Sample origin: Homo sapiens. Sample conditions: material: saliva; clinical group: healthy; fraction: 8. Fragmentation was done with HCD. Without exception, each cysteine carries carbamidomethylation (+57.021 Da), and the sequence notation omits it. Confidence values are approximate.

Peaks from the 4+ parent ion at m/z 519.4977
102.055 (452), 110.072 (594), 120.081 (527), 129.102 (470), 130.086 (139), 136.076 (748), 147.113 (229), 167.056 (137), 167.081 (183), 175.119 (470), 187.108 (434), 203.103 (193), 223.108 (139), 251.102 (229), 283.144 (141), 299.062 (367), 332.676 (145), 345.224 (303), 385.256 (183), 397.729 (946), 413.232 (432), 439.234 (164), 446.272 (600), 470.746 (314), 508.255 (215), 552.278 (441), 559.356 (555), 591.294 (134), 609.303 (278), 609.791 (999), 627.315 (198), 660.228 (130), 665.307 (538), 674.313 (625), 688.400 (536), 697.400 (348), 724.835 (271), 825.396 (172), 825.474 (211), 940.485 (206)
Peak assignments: 175.119 y1 +R, 345.224 y3 +GL, 446.272 y4 +T, 559.356 y5 +I, 688.400 y6 +E, 413.232 y7++ +H, 940.485 y8 +D, 470.746 y8++, 552.278 y9++ +Y, 609.791 y10++ +D, 674.313 y11++ +E, 724.835 y12++ +T, 439.234 b3 +KYF, 627.315 b5 +ST, 665.307 y11-H2O++, 508.255 b4-H2O, 609.303 b5-H2O, 203.103 int TT, 102.055 immonium E, 110.072 immonium H, 120.081 immonium F, 136.076 immonium Y
Proposed sequence: KYFSTTEDYDHEITGLR
Confidence: 0.99
Also possible: -
Calculated monoisotopic mass: 2073.9643 Da
Explained intensity: 67%
Bond coverage: 12 of 16
Source protein: Pancreatic adenocarcinoma up-regulated factor (ZG16B, Q96DA0)
Position in protein: 26-42
Organism: Homo sapiens
Precursor neutral mass: 2073.962 Da